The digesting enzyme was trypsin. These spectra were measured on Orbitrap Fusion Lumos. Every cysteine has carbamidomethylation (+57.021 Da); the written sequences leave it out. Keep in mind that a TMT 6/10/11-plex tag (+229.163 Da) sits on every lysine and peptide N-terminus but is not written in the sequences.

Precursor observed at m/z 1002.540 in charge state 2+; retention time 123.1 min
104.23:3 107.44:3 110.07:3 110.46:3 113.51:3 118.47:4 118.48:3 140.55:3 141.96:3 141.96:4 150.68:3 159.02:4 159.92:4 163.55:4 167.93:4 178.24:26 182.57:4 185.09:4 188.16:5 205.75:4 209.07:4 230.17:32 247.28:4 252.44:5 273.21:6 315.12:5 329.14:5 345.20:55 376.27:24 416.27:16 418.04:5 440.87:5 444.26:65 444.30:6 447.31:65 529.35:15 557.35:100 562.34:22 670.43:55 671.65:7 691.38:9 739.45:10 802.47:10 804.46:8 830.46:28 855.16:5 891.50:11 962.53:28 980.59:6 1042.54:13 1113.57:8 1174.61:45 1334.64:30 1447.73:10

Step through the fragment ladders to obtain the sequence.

The precursor at m/z 1002.540 with charge 2+ has a neutral mass of 2003.065 Da.

y series | from C-terminus | start H2O + H+ (19.018):
y1 376.27: +357.25 = K(+229.16)
y2 447.31: +71.04 = A
y3 562.34: +115.03 = D
y4 691.38: +129.04 = E
y5 804.46: +113.08 = L/I
y6 891.50: +87.04 = S
y7 962.53: +71.03 = A
y9 1174.61: +212.08 = possibly D + P (order not shown)
y10 1334.64: +160.03 = C(+57.02)
y11 1447.73: +113.09 = L/I
Last y ion to whole peptide (MH+): 556.34 = a gap of unknown composition

Take a proton (1.007) as the start and read the b series from the N-terminus:
b1 345.20: +344.19 = D with the terminal +229.16
b2 444.26: +99.06 = V
b3 557.35: +113.09 = L/I
b4 670.43: +113.08 = L/I
b5 830.46: +160.03 = C(+57.02)
b7 1042.54: +212.08 = possibly D + P (order not shown)
b8 1113.57: +71.03 = A

These steps get as far as DVLLC[212.08]ASLEDAK, leaving the gaps open. L stands for leucine or isoleucine, which have the same mass.

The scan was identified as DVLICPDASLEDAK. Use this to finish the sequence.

212.08 Da is PD, whose residues add up to 212.080.
Its calculated mass is 2003.065 Da, and the precursor gives 2003.065.

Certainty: 99%
Labelled peaks:
  557.35 b3
  444.26 b2
  447.31 y2
  670.43 b4
  345.20 b1
  1174.61 y9
  230.17 cleaved tag
  1334.64 y10
  830.46 b5
  962.53 y7
  376.27 y1
  562.34 y3
  416.27 a2
  529.35 a3
  1042.54 b7
  891.50 y6
  1447.73 y11
  802.47 a5
  691.38 y4
  1113.57 b8
  804.46 y5